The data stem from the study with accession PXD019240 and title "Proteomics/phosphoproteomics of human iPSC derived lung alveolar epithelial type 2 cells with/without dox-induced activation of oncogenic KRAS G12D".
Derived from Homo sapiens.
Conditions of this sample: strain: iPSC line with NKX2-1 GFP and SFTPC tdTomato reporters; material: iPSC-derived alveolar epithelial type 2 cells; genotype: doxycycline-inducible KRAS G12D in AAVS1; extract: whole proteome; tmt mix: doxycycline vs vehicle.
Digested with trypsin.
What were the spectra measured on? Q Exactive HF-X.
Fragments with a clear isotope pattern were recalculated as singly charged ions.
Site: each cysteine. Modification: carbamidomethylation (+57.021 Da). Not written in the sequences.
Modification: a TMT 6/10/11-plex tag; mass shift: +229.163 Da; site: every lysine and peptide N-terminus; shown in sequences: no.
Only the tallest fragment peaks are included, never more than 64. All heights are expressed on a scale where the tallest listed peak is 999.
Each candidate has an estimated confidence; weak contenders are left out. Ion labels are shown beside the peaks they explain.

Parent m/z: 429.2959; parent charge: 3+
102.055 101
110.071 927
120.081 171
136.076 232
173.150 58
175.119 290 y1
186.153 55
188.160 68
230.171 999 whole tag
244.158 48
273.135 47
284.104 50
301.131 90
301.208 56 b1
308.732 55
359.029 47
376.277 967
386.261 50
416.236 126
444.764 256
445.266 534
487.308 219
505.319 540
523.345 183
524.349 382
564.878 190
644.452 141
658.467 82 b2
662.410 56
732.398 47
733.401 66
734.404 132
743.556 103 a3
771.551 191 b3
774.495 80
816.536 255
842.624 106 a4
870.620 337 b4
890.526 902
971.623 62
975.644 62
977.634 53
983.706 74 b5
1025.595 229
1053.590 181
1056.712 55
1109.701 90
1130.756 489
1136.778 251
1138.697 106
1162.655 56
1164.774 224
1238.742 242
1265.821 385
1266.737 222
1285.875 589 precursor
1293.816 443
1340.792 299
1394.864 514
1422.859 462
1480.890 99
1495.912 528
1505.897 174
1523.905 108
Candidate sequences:
1. AKLVIQR 90%
Theoretical neutral mass: 1284.8647 Da | Precursor error: +0.9 ppm | Share of listed intensity explained: 19% | Cleavages seen: 6 of 6 | From protein: TBC1 domain family member 4 (TBC1D4, O60343) | Position in protein: 476-482 | Residues the ladder does not order: none